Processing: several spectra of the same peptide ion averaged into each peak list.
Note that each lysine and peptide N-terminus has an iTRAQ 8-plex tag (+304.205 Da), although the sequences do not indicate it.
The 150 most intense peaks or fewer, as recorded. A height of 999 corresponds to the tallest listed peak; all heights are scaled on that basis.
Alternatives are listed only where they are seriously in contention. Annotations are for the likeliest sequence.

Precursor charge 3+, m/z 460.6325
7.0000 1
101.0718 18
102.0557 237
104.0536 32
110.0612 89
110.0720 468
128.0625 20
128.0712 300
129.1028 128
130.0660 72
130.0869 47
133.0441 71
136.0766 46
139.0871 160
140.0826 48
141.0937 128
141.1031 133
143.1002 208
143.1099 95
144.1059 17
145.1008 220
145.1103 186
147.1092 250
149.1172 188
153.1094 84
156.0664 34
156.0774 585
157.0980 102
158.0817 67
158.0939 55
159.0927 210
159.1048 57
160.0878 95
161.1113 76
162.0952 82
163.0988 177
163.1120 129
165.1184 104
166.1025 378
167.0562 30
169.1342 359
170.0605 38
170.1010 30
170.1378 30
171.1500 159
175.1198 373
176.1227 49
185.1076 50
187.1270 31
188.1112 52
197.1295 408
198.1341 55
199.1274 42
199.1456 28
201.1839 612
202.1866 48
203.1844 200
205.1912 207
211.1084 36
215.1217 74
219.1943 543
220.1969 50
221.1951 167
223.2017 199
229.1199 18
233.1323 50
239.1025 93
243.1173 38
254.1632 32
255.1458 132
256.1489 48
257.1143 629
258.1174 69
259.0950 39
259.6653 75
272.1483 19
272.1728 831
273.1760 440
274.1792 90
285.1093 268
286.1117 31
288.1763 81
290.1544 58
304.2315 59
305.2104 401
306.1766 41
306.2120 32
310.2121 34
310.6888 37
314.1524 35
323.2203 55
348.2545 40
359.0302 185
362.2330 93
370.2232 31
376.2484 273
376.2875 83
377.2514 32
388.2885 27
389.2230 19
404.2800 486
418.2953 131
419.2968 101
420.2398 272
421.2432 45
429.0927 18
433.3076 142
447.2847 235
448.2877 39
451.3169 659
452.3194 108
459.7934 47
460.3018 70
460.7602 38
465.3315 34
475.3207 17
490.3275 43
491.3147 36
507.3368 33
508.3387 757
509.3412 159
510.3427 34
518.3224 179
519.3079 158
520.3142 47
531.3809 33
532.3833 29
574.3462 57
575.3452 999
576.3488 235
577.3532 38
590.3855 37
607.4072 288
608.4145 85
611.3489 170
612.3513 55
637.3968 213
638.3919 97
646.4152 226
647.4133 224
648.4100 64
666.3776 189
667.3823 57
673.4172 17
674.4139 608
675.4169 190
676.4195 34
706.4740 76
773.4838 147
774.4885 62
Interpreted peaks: y(1) +K 451.32 | y(2) +G 508.34 | y(3) +V 607.41 | y(4) +V 706.47 | b(1) +A 376.25 | b(2) +A 447.28 | b(3) +A 518.32 | b(4) +G 575.35 | b(5) +V 674.41 | b(6) +V 773.48 | y(1)-H2O 433.31 | y(2)-NH3 491.31 | y(3)-NH3 590.39 | a(1) 348.25 | a(3) 490.33 | a(5) 646.42 | whole tag 305.21 | whole tag isotope 306.21 | b(1) isotope 377.25 | b(2) isotope 448.29 | y(1) isotope 452.32 | y(2) isotope 509.34 | y(2) 2nd isotope 510.34 | b(4) isotope 576.35 | b(4) 2nd isotope 577.35 | y(3) isotope 608.41 | b(5) isotope 675.42 | b(5) 2nd isotope 676.42 | b(6) isotope 774.49
Leading candidate: AAAGVVVGK (prob. 0.99)
Molecular formula: C48[13C]14H110N16[15N]2O16 | Theoretical neutral mass: 1378.8758 Da | Backbone bonds with an ion: 8 of 8 | Protein match: Bifunctional protein HldE (hldE, P76658) | Location: 289-297 | Residues whose order the peaks leave open: none

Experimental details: The sample comes from Escherichia coli. Fragmented using HCD.